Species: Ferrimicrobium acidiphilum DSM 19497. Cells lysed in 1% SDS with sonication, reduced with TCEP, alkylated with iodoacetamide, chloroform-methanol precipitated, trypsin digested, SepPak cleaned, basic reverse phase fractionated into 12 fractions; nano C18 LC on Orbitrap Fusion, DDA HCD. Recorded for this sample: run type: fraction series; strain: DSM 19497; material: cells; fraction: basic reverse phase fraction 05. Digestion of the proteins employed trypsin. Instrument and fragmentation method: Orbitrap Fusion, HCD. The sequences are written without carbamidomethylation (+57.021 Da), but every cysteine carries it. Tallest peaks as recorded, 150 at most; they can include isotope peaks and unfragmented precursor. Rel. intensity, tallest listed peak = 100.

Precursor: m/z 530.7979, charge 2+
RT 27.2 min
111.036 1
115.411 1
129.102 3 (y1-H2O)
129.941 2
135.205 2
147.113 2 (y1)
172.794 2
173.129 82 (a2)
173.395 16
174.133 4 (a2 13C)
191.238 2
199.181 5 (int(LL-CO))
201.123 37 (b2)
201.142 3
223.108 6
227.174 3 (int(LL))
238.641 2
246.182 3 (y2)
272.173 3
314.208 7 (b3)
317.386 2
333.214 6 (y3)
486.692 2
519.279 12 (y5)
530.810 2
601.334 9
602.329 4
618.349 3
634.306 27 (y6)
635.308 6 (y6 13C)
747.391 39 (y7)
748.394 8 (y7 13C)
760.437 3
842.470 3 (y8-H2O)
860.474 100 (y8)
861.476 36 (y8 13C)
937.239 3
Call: TVLLDGESVK
Estimated probability: 0.99
Modified residues: none
Species: Ferrimicrobium acidiphilum
Measured neutral mass: 1059.581 Da